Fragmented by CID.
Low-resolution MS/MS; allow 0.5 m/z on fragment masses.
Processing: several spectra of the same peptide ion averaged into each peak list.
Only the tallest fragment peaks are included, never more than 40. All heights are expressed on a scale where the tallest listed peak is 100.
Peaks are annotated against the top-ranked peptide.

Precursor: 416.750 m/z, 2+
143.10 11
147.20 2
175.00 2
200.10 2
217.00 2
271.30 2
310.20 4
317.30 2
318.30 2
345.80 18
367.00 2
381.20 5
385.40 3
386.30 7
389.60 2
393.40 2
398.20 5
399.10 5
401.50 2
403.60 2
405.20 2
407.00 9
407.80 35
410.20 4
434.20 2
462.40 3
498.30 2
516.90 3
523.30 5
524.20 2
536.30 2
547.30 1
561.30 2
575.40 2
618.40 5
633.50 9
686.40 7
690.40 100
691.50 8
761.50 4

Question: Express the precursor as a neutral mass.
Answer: 831.485 Da; that is (m/z − 1.00728) times 2.

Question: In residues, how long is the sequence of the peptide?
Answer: Residues: 8.

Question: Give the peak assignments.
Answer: y1 +K 147.20, y2 +Y 310.20, y4 +IL 536.30, y5 +P 633.50, y5 2+ 317.30, y6 +G 690.40, y6 2+ 345.80, y7 +A 761.50, y7 2+ 381.20, b2 +AA 143.10, b3 +G 200.10, b5 +PI 410.20, b6 +L 523.30, b7 +Y 686.40, y3-H2O 405.20, prec-H2O 2+ 407.80, b6 isotope 524.20, y6 isotope 691.50

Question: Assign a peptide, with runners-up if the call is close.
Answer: AAGPILYK
Match confidence: near certain

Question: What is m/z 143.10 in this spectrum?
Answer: The signal at m/z 143.10 corresponds to b2, namely the first 2 residues (AA), charge 1+.